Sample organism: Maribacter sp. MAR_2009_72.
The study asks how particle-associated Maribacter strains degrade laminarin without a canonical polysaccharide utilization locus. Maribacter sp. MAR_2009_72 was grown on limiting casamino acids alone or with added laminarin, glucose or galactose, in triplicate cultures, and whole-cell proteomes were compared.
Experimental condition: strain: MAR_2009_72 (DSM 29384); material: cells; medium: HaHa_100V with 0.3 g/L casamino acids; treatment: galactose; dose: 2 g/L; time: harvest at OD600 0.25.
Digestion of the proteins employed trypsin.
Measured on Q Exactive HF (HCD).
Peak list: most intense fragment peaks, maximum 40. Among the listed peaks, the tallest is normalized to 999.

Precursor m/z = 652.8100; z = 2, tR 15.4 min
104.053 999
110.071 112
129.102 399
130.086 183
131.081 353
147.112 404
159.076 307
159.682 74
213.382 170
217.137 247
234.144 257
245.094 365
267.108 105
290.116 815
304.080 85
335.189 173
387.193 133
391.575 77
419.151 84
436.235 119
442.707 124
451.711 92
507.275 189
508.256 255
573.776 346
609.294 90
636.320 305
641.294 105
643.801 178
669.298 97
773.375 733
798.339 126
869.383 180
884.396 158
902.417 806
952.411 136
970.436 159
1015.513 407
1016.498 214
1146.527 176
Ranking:
#1 SAMIEHEATTSK (secure)
Molecular formula: C53H89N15O21S
Calculated monoisotopic mass: 1303.6078 Da
Share of listed intensity explained: 86%
Protein: Iron-regulated ABC transporter membrane component SufB (SAMN05192540_1272, A0A1H4LEL1)
Position in protein: 414-425
Order not shown by the fragments: none
Ions assigned: y_1 at 147.112, y_2 at 234.144, y_3 at 335.189, y_4 at 436.235, y_5 at 507.275, y_6 at 636.320, y_7 at 773.375, y_7²⁺ at 387.193, y_8 at 902.417, y_8²⁺ at 451.711, y_9 at 1015.513, y_9²⁺ at 508.256, y_10 at 1146.527, y_10²⁺ at 573.776, y_11²⁺ at 609.294, b_2 at 159.076, b_3 at 290.116, b_6 at 669.298, b_7 at 798.339, b_8 at 869.383, b_9 at 970.436, y_1-H2O at 129.102, y_1-NH3 at 130.086, y_8-H2O at 884.396, y_8-H2O²⁺ at 442.707, b_9-H2O at 952.411, a_2 at 131.081, p-H2O²⁺ at 643.801, internal EH at 267.108, imm M at 104.053, imm H at 110.071